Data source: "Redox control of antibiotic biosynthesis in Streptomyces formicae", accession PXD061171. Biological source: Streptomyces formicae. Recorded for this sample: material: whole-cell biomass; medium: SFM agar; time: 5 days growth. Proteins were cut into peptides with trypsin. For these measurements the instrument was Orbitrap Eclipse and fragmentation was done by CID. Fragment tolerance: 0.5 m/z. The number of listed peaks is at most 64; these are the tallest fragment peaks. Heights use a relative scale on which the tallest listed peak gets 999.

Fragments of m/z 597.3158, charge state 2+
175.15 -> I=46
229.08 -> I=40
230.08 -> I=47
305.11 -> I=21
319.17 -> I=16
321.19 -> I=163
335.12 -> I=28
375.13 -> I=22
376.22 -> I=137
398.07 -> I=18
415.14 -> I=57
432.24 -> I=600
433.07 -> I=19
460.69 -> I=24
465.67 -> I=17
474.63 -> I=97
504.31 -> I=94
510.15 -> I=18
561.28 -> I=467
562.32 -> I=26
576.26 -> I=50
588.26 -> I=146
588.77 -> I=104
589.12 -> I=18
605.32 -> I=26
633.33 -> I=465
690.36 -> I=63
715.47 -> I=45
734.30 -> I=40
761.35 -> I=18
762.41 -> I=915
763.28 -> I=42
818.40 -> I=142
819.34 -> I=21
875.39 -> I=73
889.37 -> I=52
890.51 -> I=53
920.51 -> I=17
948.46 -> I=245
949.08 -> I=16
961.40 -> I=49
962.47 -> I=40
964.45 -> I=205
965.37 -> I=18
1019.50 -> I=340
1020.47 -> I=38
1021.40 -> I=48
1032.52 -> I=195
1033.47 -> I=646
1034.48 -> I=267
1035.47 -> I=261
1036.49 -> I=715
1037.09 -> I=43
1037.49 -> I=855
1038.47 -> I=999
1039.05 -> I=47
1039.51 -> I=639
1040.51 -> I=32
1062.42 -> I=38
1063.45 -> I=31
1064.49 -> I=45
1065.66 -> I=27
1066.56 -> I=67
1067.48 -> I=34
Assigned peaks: y1+ at 175.15; y3+ at 432.24; y4+ at 561.28; y5+ at 690.36; y6+ at 818.40; b1+ at 376.22; b2+ at 504.31; b3+ at 633.33; b4+ at 762.41; b5+ at 948.46; b6+ at 1019.50; y2-NH3+ at 229.08; y3-NH3+ at 415.14; a3+ at 605.32; precursor-H2O++ at 588.26; y3+ M+1 at 433.07; y4+ M+1 at 562.32; b4+ M+1 at 763.28; y6+ M+1 at 819.34; b6+ M+1 at 1020.47
First choice: (tmtpro)-AQEEWAR (confident, 99%)
Chemical formula: C46[13C]7H81N13[15N]2O16
Calculated mass: 1192.6161 Da
Error: +0.8 ppm
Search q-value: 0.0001
Protein match: Aldehyde dehydrogenase (KY5_4437, A0A291QDC7)
Residues: 57-63
Species: Streptomyces formicae
Stretches of unproven order: none